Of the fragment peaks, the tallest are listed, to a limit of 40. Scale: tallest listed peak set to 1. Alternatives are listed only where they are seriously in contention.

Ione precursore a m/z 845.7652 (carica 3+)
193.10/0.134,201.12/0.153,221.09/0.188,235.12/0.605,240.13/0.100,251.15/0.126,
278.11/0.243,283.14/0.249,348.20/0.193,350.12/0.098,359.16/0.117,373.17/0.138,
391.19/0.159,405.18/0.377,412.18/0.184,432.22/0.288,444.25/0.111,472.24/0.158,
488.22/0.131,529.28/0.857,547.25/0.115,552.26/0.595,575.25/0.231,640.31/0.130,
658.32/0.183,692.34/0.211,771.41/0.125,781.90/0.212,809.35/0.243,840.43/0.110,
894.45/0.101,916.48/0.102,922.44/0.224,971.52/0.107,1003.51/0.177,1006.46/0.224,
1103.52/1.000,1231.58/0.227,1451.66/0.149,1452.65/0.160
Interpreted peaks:
432.22 → y3 +HLY
529.28 → y4 +P
692.34 → y5 +Y
1006.46 → y8 +GQE
1103.52 → y9 +P
552.26 → y9(2+)
1231.58 → y11 +GA
1451.66 → y13 +GY
373.17 → b4
472.24 → b5 +V
658.32 → b6 +W
771.41 → b7 +I
971.52 → b9 +SL
240.13 → b3-H2O
640.31 → b6-H2O
840.43 → b8-H2O
444.25 → a5
193.10 → int. GY-CO
201.12 → int. IS
221.09 → int. GY
235.12 → int. PH
251.15 → int. HL
278.11 → int. GYG
283.14 → int. PGQ
348.20 → int. PHL
412.18 → int. PGQE
488.22 → int. SDVW
575.25 → int. PGQEY
1452.65 → y13 13C
Best hit: GISDVWISLLGYGAPGQEYPHLY (50%); or GISDVWISLIGYGAPGQEYPHLY (50%)
Observed mass: 2534.274 Da

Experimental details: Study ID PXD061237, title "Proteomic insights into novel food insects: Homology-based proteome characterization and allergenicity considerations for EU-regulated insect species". The sample: material: dried whole insect powder. Cleavage enzyme: trypsin. Analysis was carried out on Q Exactive HF.